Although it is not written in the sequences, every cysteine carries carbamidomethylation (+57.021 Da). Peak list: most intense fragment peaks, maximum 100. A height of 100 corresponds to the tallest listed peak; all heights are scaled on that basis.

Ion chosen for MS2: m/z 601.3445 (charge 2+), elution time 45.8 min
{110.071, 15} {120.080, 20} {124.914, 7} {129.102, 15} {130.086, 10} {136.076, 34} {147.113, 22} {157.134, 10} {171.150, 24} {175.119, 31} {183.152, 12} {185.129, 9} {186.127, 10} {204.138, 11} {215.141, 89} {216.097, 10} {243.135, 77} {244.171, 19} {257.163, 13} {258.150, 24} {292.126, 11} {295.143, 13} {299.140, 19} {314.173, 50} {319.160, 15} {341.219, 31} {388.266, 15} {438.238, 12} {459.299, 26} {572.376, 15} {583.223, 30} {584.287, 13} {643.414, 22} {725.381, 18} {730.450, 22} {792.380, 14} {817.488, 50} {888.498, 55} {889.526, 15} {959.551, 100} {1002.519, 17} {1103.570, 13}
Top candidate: LEAASSALAQLK (secure, 99%)
Mods: none
Formula: C52H92N14O18
Mass error: +2.5 ppm
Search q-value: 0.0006
Measured neutral mass: 1200.674 Da
Residues whose order the peaks leave open: L1-E2, A9-L11
Fragment annotation: 129.102 (y1-H2O); 130.086 (y1-NH3); 147.113 (y1); 157.134 (AL-CO internal); 185.129 (AL internal); 215.141 (a2); 243.135 (b2); 314.173 (b3); 459.299 (y4); 572.376 (y5); 643.414 (y6); 725.381 (b8-H2O); 730.450 (y7); 817.488 (y8); 888.498 (y9); 959.551 (y10)

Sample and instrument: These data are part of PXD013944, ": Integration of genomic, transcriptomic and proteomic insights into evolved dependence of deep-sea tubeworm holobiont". Conditions of this sample: organism: Paraescarpia echinospica with endosymbiont; material: trophosome; setting: deep-sea cold seep. Protein digestion was performed with trypsin. Acquisition instrument: LTQ Orbitrap.